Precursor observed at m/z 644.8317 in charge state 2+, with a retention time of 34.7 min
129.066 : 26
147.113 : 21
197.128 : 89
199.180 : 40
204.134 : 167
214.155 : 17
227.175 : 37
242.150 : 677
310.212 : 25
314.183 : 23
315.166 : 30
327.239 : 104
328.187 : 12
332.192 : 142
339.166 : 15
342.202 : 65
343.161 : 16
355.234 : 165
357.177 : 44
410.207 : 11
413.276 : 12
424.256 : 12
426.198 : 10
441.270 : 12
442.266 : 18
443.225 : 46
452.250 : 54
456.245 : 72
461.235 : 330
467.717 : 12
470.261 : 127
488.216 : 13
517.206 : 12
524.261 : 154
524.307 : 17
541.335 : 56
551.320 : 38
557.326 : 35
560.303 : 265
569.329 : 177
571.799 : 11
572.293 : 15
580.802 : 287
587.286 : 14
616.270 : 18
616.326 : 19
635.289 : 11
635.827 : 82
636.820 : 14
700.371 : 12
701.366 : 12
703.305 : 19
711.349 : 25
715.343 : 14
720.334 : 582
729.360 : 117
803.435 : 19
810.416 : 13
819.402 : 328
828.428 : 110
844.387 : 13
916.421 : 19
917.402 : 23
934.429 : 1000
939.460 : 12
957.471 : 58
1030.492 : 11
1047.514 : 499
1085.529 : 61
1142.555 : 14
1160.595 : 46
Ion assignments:
* 147.113 = y1 +K
* 204.134 = y2 +G
* 332.192 = y3 +Q
* 461.235 = y4 +E
* 560.303 = y5 +V
* 720.334 = y6 +C[+57.0215]
* 819.402 = y7 +V
* 410.207 = y7²⁺
* 934.429 = y8 +D
* 467.717 = y8²⁺
* 1047.514 = y9 +L
* 524.261 = y9²⁺
* 1160.595 = y10 +L
* 580.802 = y10²⁺
* 616.326 = y11²⁺ +A
* 129.066 = b2 +GA
* 242.150 = b3 +L
* 355.234 = b4 +L
* 470.261 = b5 +D
* 569.329 = b6 +V
* 729.360 = b7 +C[+57.0215]
* 828.428 = b8 +V
* 957.471 = b9 +E
* 1085.529 = b10 +Q
* 1142.555 = b11 +G
* 314.183 = y3-H2O
* 315.166 = y3-NH3
* 443.225 = y4-H2O
* 703.305 = y6-NH3
* 916.421 = y8-H2O
* 917.402 = y8-NH3
* 1030.492 = y9-NH3
* 571.799 = y10-H2O²⁺
* 572.293 = y10-NH3²⁺
* 452.250 = b5-H2O
* 551.320 = b6-H2O
* 711.349 = b7-H2O
* 810.416 = b8-H2O
* 939.460 = b9-H2O
* 214.155 = a3
* 327.239 = a4
* 442.266 = a5
* 541.335 = a6
* 701.366 = a7
* 635.827 = p-H2O²⁺
* 199.180 = internal LL-CO
* 227.175 = internal LL
* 328.187 = internal LDV
* 339.166 = internal VEQ-H2O
* 342.202 = internal LLD
* 357.177 = internal VEQ
* 441.270 = internal LLDV
* 488.216 = internal LDVC[+57.0215]
* 517.206 = internal C[+57.0215]VEQ
First choice: GALLDVC[+57.0215]VEQGK
Estimated probability: 99%
Elemental formula: C54H93N15O19S; Precursor mass error: -0.3 ppm

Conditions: Recorded for this sample: run type: standard. For these spectra the fragmentation method was HCD. Sample: chemically synthesised peptides.